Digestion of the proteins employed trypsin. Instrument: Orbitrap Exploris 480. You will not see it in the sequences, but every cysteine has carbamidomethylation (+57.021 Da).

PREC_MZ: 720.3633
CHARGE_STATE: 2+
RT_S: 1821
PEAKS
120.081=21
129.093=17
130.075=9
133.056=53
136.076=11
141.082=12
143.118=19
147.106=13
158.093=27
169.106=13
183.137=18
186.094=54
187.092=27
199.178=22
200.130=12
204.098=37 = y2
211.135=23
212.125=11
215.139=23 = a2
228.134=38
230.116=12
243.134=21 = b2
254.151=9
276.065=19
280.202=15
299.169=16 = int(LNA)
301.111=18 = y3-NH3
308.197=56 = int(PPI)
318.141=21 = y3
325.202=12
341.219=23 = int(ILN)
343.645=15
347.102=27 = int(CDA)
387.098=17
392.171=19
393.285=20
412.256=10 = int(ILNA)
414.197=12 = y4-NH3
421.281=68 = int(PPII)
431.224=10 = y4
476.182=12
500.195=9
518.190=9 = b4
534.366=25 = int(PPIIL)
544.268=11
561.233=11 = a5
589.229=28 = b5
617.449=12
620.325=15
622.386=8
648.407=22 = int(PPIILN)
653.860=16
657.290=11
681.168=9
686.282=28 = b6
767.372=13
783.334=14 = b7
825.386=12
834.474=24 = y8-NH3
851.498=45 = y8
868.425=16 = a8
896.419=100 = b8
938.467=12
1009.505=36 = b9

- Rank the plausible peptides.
  LECDAPPIILNAN (99%)

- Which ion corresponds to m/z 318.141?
  m/z: 318.141 | Ion: y3 | Description: the last 3 residues (NAN), charge 1+

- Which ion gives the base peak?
  What appears at m/z 896.419 is b8, namely the first 8 residues (LECDAPPI), charge 1+.

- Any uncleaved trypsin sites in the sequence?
  It has none.

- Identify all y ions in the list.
  y2, y3, y4 and y8.